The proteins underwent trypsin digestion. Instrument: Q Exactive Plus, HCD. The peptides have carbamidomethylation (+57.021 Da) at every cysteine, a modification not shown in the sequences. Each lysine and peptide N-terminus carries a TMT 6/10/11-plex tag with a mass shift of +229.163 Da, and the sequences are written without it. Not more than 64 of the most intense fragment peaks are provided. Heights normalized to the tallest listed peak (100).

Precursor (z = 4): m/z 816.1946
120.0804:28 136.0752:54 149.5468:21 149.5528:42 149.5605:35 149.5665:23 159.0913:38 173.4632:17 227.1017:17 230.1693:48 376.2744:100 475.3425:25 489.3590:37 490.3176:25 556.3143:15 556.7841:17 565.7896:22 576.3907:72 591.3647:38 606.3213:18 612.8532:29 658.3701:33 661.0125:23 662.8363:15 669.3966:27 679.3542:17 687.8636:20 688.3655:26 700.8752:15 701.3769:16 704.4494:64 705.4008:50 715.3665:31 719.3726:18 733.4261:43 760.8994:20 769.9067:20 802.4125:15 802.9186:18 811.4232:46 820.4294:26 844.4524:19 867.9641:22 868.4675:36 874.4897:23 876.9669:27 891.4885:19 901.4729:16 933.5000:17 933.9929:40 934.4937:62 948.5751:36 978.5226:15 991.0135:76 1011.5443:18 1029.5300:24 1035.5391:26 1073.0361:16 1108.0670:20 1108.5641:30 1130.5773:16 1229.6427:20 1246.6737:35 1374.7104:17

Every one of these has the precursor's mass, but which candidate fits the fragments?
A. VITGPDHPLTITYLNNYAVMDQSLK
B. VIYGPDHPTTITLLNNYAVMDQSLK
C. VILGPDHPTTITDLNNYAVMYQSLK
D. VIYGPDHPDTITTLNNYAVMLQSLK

Answer: D

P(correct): 99%
Peak assignments:
- y1, 376.2744
- y2, 489.3590
- y3, 576.3907
- y4, 704.4494
- y6, 948.5751
- y24 3+, 978.5226
- b6, 874.4897
- b7, 1011.5443
- b10 2+, 662.8363
- b11 2+, 719.3726
- b12 2+, 769.9067
- b13 2+, 820.4294
- b14 2+, 876.9669
- b15 2+, 933.9929
- b16 2+, 991.0135
- b18 2+, 1108.0670
- b12-H2O 2+, 760.8994
- b13-H2O 2+, 811.4232
- b14-H2O 2+, 867.9641
- imm. Y, 136.0752
- tag ion, 230.1693
- b14-H2O 2+ isotope, 868.4675
- b15 2+ isotope, 934.4937
- b18 2+ isotope, 1108.5641